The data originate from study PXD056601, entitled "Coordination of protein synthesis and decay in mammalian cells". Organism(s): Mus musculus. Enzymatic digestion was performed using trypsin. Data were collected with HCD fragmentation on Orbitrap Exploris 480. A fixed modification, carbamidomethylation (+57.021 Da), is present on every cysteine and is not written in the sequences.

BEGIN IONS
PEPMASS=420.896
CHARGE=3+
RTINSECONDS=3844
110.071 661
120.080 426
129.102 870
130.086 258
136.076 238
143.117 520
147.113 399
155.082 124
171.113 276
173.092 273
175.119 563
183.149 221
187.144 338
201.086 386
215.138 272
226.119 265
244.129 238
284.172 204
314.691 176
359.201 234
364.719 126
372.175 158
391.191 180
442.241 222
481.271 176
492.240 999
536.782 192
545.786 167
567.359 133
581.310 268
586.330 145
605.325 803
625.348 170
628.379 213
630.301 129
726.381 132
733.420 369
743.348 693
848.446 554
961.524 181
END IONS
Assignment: VAELDKITSER (secure)
Mods: none | Intensity explained: 52% | Backbone bonds with an ion: 9 of 10 | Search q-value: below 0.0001 | Protein match: Structural maintenance of chromosomes protein 4 (Smc4, Q8CG47) | Neutral mass: 1259.666 Da | Order not shown by the fragments: S9-E10
Peak identities:
143.117 → a2
171.113 → b2
173.092 → internal-AE-CO
175.119 → y1
187.144 → internal-IT-CO
201.086 → internal-AE
215.138 → internal-IT
244.129 → internal-DK
391.191 → y3
481.271 → y8^2
492.240 → y4
536.782 → y9-H2O^2
545.786 → y9^2
581.310 → y10^2
605.325 → y5
733.420 → y6
848.446 → y7
961.524 → y8